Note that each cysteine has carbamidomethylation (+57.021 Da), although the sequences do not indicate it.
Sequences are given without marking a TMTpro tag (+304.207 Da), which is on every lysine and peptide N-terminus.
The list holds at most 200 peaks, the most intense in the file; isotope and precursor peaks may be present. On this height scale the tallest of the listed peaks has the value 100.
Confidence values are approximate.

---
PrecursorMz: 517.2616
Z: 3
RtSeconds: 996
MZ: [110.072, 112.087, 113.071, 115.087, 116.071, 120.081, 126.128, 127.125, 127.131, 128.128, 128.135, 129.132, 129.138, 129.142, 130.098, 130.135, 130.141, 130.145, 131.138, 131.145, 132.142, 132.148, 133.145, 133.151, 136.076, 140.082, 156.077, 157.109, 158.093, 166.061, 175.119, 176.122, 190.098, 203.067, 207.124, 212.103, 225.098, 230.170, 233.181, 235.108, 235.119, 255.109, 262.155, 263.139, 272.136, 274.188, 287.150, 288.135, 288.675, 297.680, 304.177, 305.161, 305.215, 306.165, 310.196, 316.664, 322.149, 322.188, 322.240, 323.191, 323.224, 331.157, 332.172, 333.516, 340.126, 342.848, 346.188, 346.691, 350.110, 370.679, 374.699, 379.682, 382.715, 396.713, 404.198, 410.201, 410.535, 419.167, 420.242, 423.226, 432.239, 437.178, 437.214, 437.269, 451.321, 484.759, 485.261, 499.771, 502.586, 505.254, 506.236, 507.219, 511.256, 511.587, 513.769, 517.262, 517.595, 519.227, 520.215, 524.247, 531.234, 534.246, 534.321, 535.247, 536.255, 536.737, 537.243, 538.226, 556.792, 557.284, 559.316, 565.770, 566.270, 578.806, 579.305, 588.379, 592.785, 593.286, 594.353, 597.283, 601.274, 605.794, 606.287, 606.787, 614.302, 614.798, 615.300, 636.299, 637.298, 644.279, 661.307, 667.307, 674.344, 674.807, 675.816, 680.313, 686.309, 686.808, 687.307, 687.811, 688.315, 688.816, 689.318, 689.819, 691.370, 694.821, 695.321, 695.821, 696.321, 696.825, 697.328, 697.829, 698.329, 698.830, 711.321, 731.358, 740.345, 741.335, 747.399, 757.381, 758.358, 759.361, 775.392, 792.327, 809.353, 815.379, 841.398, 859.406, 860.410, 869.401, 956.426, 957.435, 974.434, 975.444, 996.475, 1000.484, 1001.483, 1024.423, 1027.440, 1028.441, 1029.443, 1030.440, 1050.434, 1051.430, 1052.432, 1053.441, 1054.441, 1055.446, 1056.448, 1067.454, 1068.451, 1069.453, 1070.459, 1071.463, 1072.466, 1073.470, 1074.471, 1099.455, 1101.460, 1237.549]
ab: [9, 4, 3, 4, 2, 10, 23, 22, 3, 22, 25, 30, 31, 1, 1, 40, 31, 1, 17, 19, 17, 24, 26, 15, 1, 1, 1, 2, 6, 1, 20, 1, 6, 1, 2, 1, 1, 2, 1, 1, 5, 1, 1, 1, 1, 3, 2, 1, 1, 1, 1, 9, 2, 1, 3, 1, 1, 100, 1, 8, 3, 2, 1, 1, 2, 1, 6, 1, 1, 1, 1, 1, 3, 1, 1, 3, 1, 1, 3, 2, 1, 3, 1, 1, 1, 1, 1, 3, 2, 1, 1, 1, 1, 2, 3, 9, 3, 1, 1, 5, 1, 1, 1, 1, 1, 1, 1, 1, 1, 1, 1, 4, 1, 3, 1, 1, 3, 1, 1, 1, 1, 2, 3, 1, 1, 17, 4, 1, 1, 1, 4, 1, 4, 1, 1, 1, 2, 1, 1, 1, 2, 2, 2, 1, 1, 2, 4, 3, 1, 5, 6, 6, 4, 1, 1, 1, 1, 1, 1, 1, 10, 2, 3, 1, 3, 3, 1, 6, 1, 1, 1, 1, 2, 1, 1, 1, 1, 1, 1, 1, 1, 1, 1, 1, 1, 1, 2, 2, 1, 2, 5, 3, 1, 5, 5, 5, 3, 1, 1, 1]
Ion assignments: 110.072 -> Imm-H | 112.087 -> Imm-R-NH3 | 120.081 -> Imm-F | 126.128 -> tag reporter | 127.125 -> tag reporter | 127.131 -> tag reporter | 128.128 -> tag reporter | 128.135 -> tag reporter | 129.132 -> tag reporter | 129.138 -> tag reporter | 129.142 -> tag reporter | 130.135 -> tag reporter | 130.141 -> tag reporter | 130.145 -> tag reporter | 131.138 -> tag reporter | 131.145 -> tag reporter | 132.142 -> tag reporter | 132.148 -> tag reporter | 133.145 -> tag reporter | 133.151 -> tag reporter | 157.109 -> y1-H2O | 158.093 -> y1-NH3 | 175.119 -> y1 | 176.122 -> y1 13C | 203.067 -> int. SD | 207.124 -> int. PH-CO | 225.098 -> int. HS | 235.119 -> int. PH | 272.136 -> int. RD | 288.675 -> b2++ | 304.177 -> y2-H2O | 305.161 -> y2-NH3 | 305.215 -> cleaved tag | 306.165 -> y2-NH3 13C | 322.149 -> y5-H2O++ | 322.188 -> y2 | 323.191 -> y2 13C | 331.157 -> y5++ | 340.126 -> int. HSD | 346.188 -> b3++ | 346.691 -> b3++ 13C | 370.679 -> y6-H2O++ | 379.682 -> y6++ | 396.713 -> b4++ | 420.242 -> b1 | 437.178 -> int. PHSD | 437.214 -> y3 | 505.254 -> b6-NH3++ | 506.236 -> y4-H2O | 507.219 -> y4-NH3 | 511.256 -> precursor-H2O+++ | 511.587 -> precursor-NH3+++ | 513.769 -> b6++ | 517.262 -> precursor+++ | 517.595 -> precursor+++ 13C | 524.247 -> y4 | 557.284 -> b7++ | 559.316 -> b2-NH3 | 565.770 -> y9++ | 566.270 -> y9++ 13C | 605.794 -> b8-H2O++ | 606.287 -> b8-NH3++ | 606.787 -> b8-NH3++ 13C | 614.798 -> b8++ | 615.300 -> b8++ 13C | 644.279 -> y5-NH3 | 661.307 -> y5 | 674.344 -> b3-NH3 | 691.370 -> b3 | 740.345 -> y6-H2O | 741.335 -> y6-NH3 | 758.358 -> y6 | 759.361 -> y6 13C | 775.392 -> b4-NH3 | 841.398 -> y7-H2O | 859.406 -> y7 | 860.410 -> y7 13C | 956.426 -> y8-H2O | 957.435 -> y8-H2O 13C | 974.434 -> y8 | 975.444 -> y8 13C
Peptide call: DRDTPHSDFR (very strong)
Calculated mass: 1548.7606 Da
Error: +1.6 ppm
Bond coverage: 9 of 9
Protein: RNA-binding protein 6 (RBM6, P78332)
Protein's organism: Homo sapiens
Observed mass: 1548.763 Da
Order not fixed by the main ion series: none

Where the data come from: The sample: organism: Homo sapiens; influenza A virus; strain: A549; material: cells; fraction: F13. Proteins were cut into peptides with trypsin. Peptide fragmentation: HCD.